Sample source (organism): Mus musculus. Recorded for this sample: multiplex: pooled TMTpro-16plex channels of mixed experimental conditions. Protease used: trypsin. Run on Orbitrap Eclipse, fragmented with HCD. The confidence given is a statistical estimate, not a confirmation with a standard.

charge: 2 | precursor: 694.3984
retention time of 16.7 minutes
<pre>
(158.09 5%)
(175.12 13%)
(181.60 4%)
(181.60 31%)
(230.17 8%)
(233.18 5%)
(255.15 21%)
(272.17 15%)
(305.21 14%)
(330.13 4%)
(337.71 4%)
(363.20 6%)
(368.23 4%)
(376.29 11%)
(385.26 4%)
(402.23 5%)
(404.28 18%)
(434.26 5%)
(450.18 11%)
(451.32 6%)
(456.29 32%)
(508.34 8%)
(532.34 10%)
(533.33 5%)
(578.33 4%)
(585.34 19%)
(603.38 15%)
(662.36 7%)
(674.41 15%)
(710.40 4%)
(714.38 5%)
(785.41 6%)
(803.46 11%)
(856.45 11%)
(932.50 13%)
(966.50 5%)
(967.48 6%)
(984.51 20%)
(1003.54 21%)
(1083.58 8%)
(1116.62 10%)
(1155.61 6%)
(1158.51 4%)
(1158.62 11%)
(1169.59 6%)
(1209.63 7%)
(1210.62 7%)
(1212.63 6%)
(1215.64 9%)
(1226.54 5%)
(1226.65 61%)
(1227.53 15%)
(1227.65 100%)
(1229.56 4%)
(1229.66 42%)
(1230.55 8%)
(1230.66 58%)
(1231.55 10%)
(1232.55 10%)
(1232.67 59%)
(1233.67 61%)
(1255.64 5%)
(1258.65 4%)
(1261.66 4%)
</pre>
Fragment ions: 456.29 [y4], 1003.54 [b7], 255.15 [y2-NH3], 984.51 [y9], 585.34 [y5], 404.28 [b1], 272.17 [y2], 674.41 [b4], 603.38 [b3], 305.21 [cleaved tag], 175.12 [y1], 932.50 [b6], 856.45 [y8], 803.46 [b5], 376.29 [a1], 1116.62 [b8], 532.34 [b2], 785.41 [y7], 967.48 [y9-NH3], 714.38 [y6], 966.50 [y9-H2O], 158.09 [y1-NH3], 385.26 [y3], 368.23 [y3-NH3], 330.13 [int AEE]
Proposed peptide: [TMTpro]-VQAAEEALPR
Reliability: 99%
Not ruled out: none in contention
PTMs: a TMTpro tag on the N-terminus
Formula: C54[13C]7H103N15[15N]2O19
Calculated mass: 1386.7792 Da
Mass error: +2.2 ppm
Share of listed intensity explained: 33%
Bond coverage: 9 of 9
From protein: Glycerol-3-phosphate dehydrogenase, mitochondrial (Gpd2, Q64521)
Protein positions: 563-572
Precursor neutral mass: 1386.782 Da
Termini: one end was not made by the enzyme
Order not shown by the fragments: none